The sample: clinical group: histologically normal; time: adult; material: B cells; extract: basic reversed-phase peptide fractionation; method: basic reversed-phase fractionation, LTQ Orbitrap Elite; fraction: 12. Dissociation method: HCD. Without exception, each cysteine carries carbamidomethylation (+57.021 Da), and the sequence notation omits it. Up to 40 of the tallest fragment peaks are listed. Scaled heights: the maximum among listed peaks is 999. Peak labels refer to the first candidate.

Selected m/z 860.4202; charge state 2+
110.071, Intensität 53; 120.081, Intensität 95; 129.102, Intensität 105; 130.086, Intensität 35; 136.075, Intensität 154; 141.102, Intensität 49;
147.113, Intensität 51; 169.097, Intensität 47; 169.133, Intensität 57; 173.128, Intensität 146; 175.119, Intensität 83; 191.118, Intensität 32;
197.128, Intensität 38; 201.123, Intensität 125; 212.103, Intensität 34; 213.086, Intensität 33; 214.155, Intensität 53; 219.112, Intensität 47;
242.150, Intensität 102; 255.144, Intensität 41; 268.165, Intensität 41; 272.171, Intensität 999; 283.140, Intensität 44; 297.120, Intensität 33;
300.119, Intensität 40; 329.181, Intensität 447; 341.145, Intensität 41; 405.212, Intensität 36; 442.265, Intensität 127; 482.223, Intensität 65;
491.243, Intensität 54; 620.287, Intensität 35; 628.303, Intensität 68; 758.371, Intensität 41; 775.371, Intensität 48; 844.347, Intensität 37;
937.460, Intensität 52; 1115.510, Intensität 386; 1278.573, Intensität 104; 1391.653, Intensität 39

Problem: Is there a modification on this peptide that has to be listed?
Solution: None.

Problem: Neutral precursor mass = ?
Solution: First m/z − 1.00728, then × 2: 1718.826 Da.

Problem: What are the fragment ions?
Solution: 175.119 y1 +R; 272.171 y2 +P; 628.303 y6; 775.371 y7 +F; 1115.510 y10 +PNE; 1278.573 y11 +Y; 1391.653 y12 +L; 201.123 b2 +SI; 329.181 b3 +Q; 442.265 b4 +L; 255.144 y2-NH3; 173.128 a2; 212.103 internal PN; 213.086 internal DP; 214.155 internal IQ-CO; 242.150 internal IQ; 300.119 internal SDP; 341.145 internal PNE; 405.212 internal QLY; 120.081 imm(F); 136.075 imm(Y)

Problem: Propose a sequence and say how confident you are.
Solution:
1. SIQLYPNEFPGSDPR - 99%

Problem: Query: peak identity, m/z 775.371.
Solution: mz=775.371; ion=y7; description=the last 7 residues (FPGSDPR), charge 1+

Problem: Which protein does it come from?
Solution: Alpha-1,6-mannosyl-glycoprotein 2-beta-N-acetylglucosaminyltransferase (MGAT2, Q10469), residues 180 to 194.

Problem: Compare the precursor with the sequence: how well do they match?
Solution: The mass error is -0.3 ppm, as the calculated m/z is 860.4205.

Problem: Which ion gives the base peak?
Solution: At m/z 272.171 the ion is y2, which denotes the last 2 residues (PR), charge 1+.